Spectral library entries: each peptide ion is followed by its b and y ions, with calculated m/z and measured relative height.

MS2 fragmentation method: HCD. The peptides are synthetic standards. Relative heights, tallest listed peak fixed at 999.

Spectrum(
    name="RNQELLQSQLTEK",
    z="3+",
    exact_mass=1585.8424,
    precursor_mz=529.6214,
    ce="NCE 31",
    peaks=[(147.113, 116, "y(1)"), (264.630, 112, "b(4)++"), (271.151, 14, "b(2)"), (276.155, 31, "y(2)"), (321.172, 52, "b(5)++"), (377.203, 119, "y(3)"), (399.210, 87, "b(3)"), (417.222, 22, "y(7)++"), (473.764, 15, "y(8)++"), (485.259, 36, "b(8)++"), (490.287, 40, "y(4)"), (528.253, 468, "b(4)"), (530.306, 999, "y(9)++"), (605.831, 21, "b(10)++"), (618.346, 184, "y(5)"), (641.337, 400, "b(5)"), (705.378, 245, "y(6)"), (720.876, 17, "b(12)++"), (754.421, 142, "b(6)"), (833.436, 173, "y(7)"), (946.520, 50, "y(8)"), (969.511, 3, "b(8)"), (1059.604, 12, "y(9)")]
)

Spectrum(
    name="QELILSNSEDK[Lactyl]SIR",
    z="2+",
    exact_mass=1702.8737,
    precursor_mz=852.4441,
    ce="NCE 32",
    peaks=[(175.119, 158, "y(1)"), (258.108, 698, "b(2)"), (288.203, 40, "y(2)"), (371.193, 896, "b(3)"), (375.235, 109, "y(3)"), (453.730, 2, "y(7)++"), (484.277, 259, "b(4)"), (510.751, 10, "y(8)++"), (554.267, 21, "y(9)++"), (575.351, 230, "y(4)"), (597.361, 33, "b(5)"), (610.810, 16, "y(10)++"), (667.352, 19, "y(11)++"), (684.393, 2, "b(6)"), (690.378, 129, "y(5)"), (723.894, 4, "y(12)++"), (819.421, 87, "y(6)"), (906.453, 161, "y(7)"), (1020.496, 231, "y(8)"), (1107.528, 999, "y(9)"), (1129.537, 2, "b(10)"), (1220.612, 820, "y(10)"), (1333.696, 282, "y(11)"), (1416.685, 5, "b(12)"), (1446.780, 196, "y(12)"), (1575.822, 16, "y(13)")]
)

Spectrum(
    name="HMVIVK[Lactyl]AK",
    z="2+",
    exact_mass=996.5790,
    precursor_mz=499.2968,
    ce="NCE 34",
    peaks=[(147.113, 140, "y(1)"), (218.150, 110, "y(2)"), (241.133, 10, "b(4)++"), (269.107, 22, "b(2)"), (315.713, 9, "y(5)++"), (368.175, 13, "b(3)"), (418.266, 451, "y(3)"), (517.334, 543, "y(4)"), (630.419, 999, "y(5)"), (729.487, 356, "y(6)")]
)

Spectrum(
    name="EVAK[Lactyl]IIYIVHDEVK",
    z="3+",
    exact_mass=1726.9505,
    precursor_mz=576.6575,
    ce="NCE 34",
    peaks=[(147.113, 272, "y(1)"), (229.118, 323, "b(2)"), (246.181, 213, "y(2)"), (300.155, 43, "b(3)"), (314.158, 57, "y(5)++"), (363.693, 75, "y(6)++"), (375.224, 50, "y(3)"), (420.235, 74, "y(7)++"), (490.251, 213, "y(4)"), (500.271, 58, "b(4)"), (501.766, 267, "y(8)++"), (558.308, 252, "y(9)++"), (614.850, 119, "y(10)++"), (627.310, 595, "y(5)"), (714.909, 31, "y(11)++"), (726.378, 670, "y(6)"), (726.440, 40, "b(6)"), (750.427, 63, "y(12)++"), (839.462, 559, "y(7)"), (1002.525, 999, "y(8)"), (1115.609, 455, "y(9)"), (1228.694, 269, "y(10)")]
)

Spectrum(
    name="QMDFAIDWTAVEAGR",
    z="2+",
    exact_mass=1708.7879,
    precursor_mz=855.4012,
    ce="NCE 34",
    peaks=[(175.119, 682, "y(1)"), (232.140, 104, "y(2)"), (260.106, 149, "b(2)"), (303.178, 217, "y(3)"), (375.133, 103, "b(3)"), (432.220, 210, "y(4)"), (602.326, 142, "y(6)"), (703.373, 303, "y(7)"), (889.453, 832, "y(8)"), (1004.480, 999, "y(9)"), (1117.564, 875, "y(10)"), (1188.601, 553, "y(11)"), (1335.669, 282, "y(12)"), (1450.696, 486, "y(13)")]
)

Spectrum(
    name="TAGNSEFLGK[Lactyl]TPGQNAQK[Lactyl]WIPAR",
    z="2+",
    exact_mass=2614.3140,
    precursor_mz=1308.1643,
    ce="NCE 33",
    peaks=[(173.092, 46, "b(2)"), (175.119, 206, "y(1)"), (343.209, 703, "y(3)"), (456.293, 166, "y(4)"), (642.372, 163, "y(5)"), (842.488, 109, "y(6)"), (970.547, 87, "y(7)"), (1155.627, 105, "y(9)"), (1340.707, 81, "y(11)"), (1437.760, 999, "y(12)"), (1538.807, 338, "y(13)"), (1738.923, 53, "y(14)"), (1795.945, 234, "y(15)")]
)

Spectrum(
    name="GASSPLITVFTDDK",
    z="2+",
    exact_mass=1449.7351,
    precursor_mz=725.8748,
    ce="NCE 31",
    peaks=[(129.066, 607, "b(2)"), (147.113, 327, "y(1)"), (216.098, 268, "b(3)"), (262.140, 393, "y(2)"), (377.167, 144, "y(3)"), (400.183, 45, "b(5)"), (413.203, 105, "y(7)++"), (478.214, 259, "y(4)"), (513.267, 27, "b(6)"), (526.287, 26, "y(9)++"), (574.814, 342, "y(10)++"), (618.330, 72, "y(11)++"), (625.283, 451, "y(5)"), (697.364, 16, "y(13)++"), (724.351, 111, "y(6)"), (727.398, 227, "b(8)"), (825.399, 804, "y(7)"), (938.483, 577, "y(8)"), (1051.567, 219, "y(9)"), (1148.620, 999, "y(10)"), (1189.610, 31, "b(12)"), (1235.652, 73, "y(11)"), (1322.684, 15, "y(12)")]
)

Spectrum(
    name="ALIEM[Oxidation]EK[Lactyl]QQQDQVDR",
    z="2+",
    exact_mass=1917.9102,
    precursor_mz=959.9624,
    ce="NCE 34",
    peaks=[(175.119, 999, "y(1)"), (185.128, 522, "b(2)"), (290.146, 328, "y(2)"), (298.213, 260, "b(3)"), (389.214, 281, "y(3)"), (427.255, 258, "b(4)"), (517.273, 514, "y(4)"), (632.300, 450, "y(5)"), (760.358, 468, "y(6)"), (888.417, 531, "y(7)"), (1016.476, 649, "y(8)"), (1216.592, 639, "y(9)"), (1345.634, 316, "y(10)"), (1492.670, 215, "y(11)"), (1621.712, 181, "y(12)")]
)

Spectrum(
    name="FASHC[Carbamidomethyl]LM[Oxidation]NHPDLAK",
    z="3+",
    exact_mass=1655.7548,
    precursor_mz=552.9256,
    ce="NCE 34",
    peaks=[(147.113, 999, "y(1)"), (218.150, 207, "y(2)"), (219.113, 383, "b(2)"), (272.160, 120, "y(5)++"), (331.234, 342, "y(3)"), (443.204, 66, "b(4)"), (446.261, 87, "y(4)"), (471.229, 45, "y(8)++"), (543.314, 600, "y(5)"), (680.373, 72, "y(6)"), (794.416, 90, "y(7)"), (941.451, 59, "y(8)"), (1054.535, 79, "y(9)")]
)

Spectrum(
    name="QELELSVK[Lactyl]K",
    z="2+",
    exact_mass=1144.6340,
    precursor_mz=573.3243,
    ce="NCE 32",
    peaks=[(147.113, 615, "y(1)"), (258.108, 444, "b(2)"), (267.168, 41, "y(4)++"), (347.229, 999, "y(2)"), (371.193, 192, "b(3)"), (388.232, 36, "y(6)++"), (444.774, 40, "y(7)++"), (446.297, 266, "y(3)"), (500.235, 55, "b(4)"), (533.329, 844, "y(4)"), (613.319, 45, "b(5)"), (646.413, 739, "y(5)"), (775.456, 480, "y(6)"), (799.420, 74, "b(7)"), (888.540, 556, "y(7)"), (1017.583, 80, "y(8)")]
)

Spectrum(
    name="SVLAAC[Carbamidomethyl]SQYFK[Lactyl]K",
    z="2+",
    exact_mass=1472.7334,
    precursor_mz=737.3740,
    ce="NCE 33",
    peaks=[(147.113, 288, "y(1)"), (187.108, 999, "b(2)"), (300.192, 692, "b(3)"), (347.229, 520, "y(2)"), (371.229, 208, "b(4)"), (442.266, 70, "b(5)"), (494.297, 463, "y(3)"), (657.361, 278, "y(4)"), (785.419, 133, "y(5)"), (872.451, 486, "y(6)"), (980.451, 111, "b(9)")]
)

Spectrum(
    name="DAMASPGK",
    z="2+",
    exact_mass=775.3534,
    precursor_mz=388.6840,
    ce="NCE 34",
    peaks=[(147.113, 291, "y(1)"), (204.134, 999, "y(2)"), (388.219, 47, "y(4)"), (661.334, 15, "y(7)")]
)

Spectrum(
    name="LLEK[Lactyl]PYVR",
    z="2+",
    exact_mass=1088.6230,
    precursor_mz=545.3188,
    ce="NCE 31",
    peaks=[(175.119, 235, "y(1)"), (227.175, 394, "b(2)"), (267.655, 35, "y(4)++"), (274.187, 36, "y(2)"), (356.218, 56, "b(3)"), (367.713, 35, "y(5)++"), (432.235, 54, "y(6)++"), (437.251, 18, "y(3)"), (458.263, 7, "b(7)++"), (488.777, 78, "y(7)++"), (534.303, 981, "y(4)"), (556.334, 15, "b(4)"), (653.387, 4, "b(5)"), (734.420, 400, "y(5)"), (816.450, 15, "b(6)"), (863.462, 999, "y(6)"), (976.546, 155, "y(7)")]
)